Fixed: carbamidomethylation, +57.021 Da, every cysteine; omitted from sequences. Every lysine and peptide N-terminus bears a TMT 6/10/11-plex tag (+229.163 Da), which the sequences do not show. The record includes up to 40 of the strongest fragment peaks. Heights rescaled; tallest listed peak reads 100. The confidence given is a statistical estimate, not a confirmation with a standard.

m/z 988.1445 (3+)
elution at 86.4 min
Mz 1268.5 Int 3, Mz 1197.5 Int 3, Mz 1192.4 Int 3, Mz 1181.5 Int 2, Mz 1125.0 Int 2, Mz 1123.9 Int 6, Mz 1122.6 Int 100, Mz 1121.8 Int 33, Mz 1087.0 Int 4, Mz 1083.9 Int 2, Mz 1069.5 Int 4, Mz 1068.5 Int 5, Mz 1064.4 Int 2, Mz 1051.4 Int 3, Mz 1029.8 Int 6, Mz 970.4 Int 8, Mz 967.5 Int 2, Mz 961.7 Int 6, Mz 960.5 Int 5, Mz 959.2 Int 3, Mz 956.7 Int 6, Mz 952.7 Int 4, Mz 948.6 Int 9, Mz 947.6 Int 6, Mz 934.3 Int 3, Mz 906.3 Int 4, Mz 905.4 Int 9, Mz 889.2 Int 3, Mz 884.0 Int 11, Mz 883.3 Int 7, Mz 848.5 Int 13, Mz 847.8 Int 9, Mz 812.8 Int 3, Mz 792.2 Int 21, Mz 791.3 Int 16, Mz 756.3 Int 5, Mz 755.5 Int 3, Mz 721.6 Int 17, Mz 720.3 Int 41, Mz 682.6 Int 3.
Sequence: VYDYYETAEFAIAEYNAPCSK
Chance of being right: 0.90
Mods: only the fixed ones; Theoretical neutral mass: 2961.4148 Da; Error: -1.1 ppm; Intensity explained: 33%; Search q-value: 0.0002; Observed mass: 2961.412 Da; Residues whose order the peaks leave open: V1-I12, N16-A17, P18-K21
Labelled peaks: {"y4": 720.3, "y5 or b11++": 791.3, "b12++": 847.8, "y6": 905.4, "y6 M+1": 906.3, "y7-NH3": 1051.4, "y7": 1068.5, "y7 M+1": 1069.5, "b17++": 1121.8, "y8": 1197.5, "y9": 1268.5}

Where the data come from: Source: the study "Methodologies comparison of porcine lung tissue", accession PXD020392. The sample comes from Sus scrofa domesticus. The protease used was trypsin. Setup: Orbitrap Fusion Lumos, CID. MS2 resolution: low (0.5 m/z tolerance).